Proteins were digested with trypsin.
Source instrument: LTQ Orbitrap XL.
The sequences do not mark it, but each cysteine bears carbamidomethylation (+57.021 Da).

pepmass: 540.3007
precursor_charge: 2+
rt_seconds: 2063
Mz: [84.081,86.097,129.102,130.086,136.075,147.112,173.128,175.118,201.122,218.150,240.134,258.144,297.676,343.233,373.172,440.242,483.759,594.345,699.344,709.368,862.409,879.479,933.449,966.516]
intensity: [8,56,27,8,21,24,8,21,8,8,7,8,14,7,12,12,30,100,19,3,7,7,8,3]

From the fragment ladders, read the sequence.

The precursor's neutral mass is 1078.587 Da, given m/z 540.3007 and charge 2+.

y ladder, read from the C-terminal end, beginning with water plus a proton (19.018):
y1 175.118: +156.100 = R
y ion 594.345: +419.227 = residues not identified by this step
y ion 709.368: +115.023 = D
y ion 879.479: +170.111 = maybe A + V, or G + L/I; order not shown
y ion 966.516: +87.037 = S
Remainder from the last y ion to MH+: 113.08 = L/I

b series, read from the N-terminus, starting from a proton (1.007):
b2 201.122: +200.115 = maybe L/I + S, or T + V; order not shown
b3 258.144: +57.022 = G

Given the precursor mass, the b ion at 258.144 and the y ion at 709.368 break bonds that are 113.09 apart: L/I

Partial sequence: LSGLD<gap 419.227>R. Leu and Ile weigh the same, so both are written L.

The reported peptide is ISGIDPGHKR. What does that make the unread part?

Gap 419.227 -> PGHK (419.228)
The peptide's calculated mass is 1078.588 Da.

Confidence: 0.99
Peak labels: 84.08 [imm. K-17]; 86.10 [imm. L/I]; 173.13 [a2]; 175.12 [y1]; 201.12 [b2]; 240.13 [b3-18]; 258.14 [b3]; 297.68 [y5^2]; 373.17 [SGID internal]; 440.24 [y8^2]; 483.76 [y9^2]; 594.35 [y5]; 709.37 [y6]; 879.48 [y8]; 966.52 [y9]